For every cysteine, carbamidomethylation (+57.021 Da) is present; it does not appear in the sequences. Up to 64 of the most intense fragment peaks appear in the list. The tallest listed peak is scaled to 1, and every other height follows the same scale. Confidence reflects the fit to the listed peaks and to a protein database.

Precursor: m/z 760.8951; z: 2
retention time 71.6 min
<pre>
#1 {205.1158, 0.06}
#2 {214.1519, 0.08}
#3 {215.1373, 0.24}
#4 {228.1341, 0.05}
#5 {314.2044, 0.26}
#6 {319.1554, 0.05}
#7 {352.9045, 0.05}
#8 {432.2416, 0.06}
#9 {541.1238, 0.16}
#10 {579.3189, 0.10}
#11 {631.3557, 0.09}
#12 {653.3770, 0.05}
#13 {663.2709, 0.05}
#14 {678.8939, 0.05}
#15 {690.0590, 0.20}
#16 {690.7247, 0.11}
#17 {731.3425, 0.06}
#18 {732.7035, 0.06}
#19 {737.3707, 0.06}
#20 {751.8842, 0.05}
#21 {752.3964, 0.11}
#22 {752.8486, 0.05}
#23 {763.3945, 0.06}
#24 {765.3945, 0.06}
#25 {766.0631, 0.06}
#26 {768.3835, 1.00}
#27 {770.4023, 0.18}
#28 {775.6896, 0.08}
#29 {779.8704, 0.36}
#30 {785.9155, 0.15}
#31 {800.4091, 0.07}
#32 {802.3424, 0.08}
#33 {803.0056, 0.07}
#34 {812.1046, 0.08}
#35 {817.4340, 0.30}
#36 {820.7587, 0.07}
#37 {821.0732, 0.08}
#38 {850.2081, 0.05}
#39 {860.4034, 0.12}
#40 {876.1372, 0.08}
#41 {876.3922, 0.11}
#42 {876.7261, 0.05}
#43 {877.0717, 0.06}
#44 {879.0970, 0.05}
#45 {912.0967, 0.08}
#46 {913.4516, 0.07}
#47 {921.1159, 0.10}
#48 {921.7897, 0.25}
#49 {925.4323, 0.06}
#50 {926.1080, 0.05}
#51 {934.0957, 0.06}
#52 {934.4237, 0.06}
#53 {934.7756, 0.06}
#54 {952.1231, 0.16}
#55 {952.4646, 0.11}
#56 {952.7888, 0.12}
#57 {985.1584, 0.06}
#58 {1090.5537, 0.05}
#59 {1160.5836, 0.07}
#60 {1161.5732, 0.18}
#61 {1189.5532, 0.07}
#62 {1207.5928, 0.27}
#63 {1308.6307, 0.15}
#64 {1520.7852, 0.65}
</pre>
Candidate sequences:
- TLVPYDGETILNSV	80%
Identified fragments:
205.1158	y_2
215.1373	b_2
314.2044	b_3
319.1554	y_3
432.2416	y_4
751.8842	precursor-H2O(2+)
1189.5532	y_11-H2O

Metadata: The sample originates from Cuniculiplasma divulgatum. Conditions of this sample: strain: S5 (JCM 30642T); material: cells; medium: modified DSMZ medium 88. The peptides come from proteins digested with trypsin.